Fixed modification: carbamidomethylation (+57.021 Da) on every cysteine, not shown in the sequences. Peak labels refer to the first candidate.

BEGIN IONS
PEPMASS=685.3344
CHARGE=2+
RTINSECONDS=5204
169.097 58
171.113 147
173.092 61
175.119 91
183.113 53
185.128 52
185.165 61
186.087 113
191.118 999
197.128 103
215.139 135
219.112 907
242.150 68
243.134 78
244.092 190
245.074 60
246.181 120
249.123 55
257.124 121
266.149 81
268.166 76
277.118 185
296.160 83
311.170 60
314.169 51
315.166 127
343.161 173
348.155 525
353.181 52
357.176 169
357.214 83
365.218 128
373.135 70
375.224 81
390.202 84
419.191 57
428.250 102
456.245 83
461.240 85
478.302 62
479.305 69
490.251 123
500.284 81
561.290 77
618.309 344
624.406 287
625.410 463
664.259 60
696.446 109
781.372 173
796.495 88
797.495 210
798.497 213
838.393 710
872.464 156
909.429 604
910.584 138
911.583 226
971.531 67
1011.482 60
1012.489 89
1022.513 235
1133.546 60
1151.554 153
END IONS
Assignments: 246.18 is y2 +VK, 375.22 is y3 +E, 490.25 is y4 +D, 561.29 is y5 +A, 618.31 is y6 +G, 781.37 is y7 +Y, 838.39 is y8 +G, 909.43 is y9 +A, 1022.51 is y10 +L, 1151.55 is y11 +E, 219.11 is b2 +AF, 348.16 is b3 +E, 461.24 is b4 +L, 357.21 is y3-H2O, 1133.55 is y11-H2O, 191.12 is a2, 185.13 is internal LA, 215.14 is internal EL-CO, 242.15 is internal LAG, 243.13 is internal EL, 244.09 is internal GAD, 249.12 is internal FE-CO, 277.12 is internal FE, 296.16 is internal ELA-H2O, 314.17 is internal ELA, 373.14 is internal GADE, 390.20 is internal FEL
Call: AFELAGYGADEVK
Estimated confidence: near certain
Theoretical neutral mass: 1368.6561 Da
Precursor error: -1.4 ppm
Intensity explained: 59%
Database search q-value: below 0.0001
Source protein: Aspartate--tRNA(Asp/Asn) ligase (aspS, Q5LUX6)
Position in protein: 505-517
Neutral mass: 1368.654 Da
Residues whose order the peaks leave open: A1-F2, V12-K13

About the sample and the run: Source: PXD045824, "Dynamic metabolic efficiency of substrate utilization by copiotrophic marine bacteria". Species listed for the study: Alteromonas macleodii and Ruegeria pomeroyi DSS-3. Conditions of this sample: strain: DSS-3; material: cells; medium: acetate. Peptides were produced with trypsin as the protease. Instrument used: Orbitrap Fusion.